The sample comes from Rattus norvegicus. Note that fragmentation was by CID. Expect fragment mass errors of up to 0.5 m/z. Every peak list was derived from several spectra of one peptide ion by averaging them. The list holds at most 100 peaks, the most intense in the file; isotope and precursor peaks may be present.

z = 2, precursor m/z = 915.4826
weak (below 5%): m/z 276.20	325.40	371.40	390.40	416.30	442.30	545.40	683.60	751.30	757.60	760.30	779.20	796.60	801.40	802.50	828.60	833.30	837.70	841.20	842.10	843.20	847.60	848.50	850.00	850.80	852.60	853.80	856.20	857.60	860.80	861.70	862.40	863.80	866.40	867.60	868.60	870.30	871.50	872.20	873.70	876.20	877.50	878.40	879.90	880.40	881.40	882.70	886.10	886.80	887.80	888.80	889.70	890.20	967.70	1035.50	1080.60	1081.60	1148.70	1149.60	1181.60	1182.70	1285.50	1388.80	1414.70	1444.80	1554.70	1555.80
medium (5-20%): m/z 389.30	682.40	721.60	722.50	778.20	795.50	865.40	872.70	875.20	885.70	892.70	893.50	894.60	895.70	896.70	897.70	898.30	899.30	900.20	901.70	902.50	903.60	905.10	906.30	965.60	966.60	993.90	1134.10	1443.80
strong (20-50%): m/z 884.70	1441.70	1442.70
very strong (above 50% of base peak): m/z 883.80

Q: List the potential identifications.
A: M(+15.99)KLPYTDAVLHEIQR (prob. 99%)

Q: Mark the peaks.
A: 276.20 = b2 | 389.30 = b3 | 390.40 = b3 isotope | 416.30 = y3 | 545.40 = y4 | 682.40 = y5 | 683.60 = y5 isotope | 721.60 = y12^2 | 778.20 = y13^2 | 795.50 = y6 | 796.60 = y6 isotope | 865.40 = b7 | 866.40 = b7 isotope | 877.50 = y7-17 | 894.60 = y7 | 895.70 = y7 isotope | 965.60 = y8 | 966.60 = y8 isotope | 1035.50 = b9 | 1080.60 = y9 | 1081.60 = y9 isotope | 1148.70 = b10 | 1149.60 = b10 isotope | 1181.60 = y10 | 1182.70 = y10 isotope | 1414.70 = b12 | 1441.70 = y12 | 1442.70 = y12 isotope

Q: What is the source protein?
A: Cytochrome P450 2C23 (Cyp2c23, P24470), residues 347 to 361.

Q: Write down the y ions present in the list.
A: y3, y4, y5, y6, y7, y8, y9, y10, y12 and y13.

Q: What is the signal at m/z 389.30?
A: The ion at m/z 389.30 is b3, corresponding to the first 3 residues (MKL), charge 1+.

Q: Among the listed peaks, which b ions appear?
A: b2, b3, b7, b9, b10 and b12.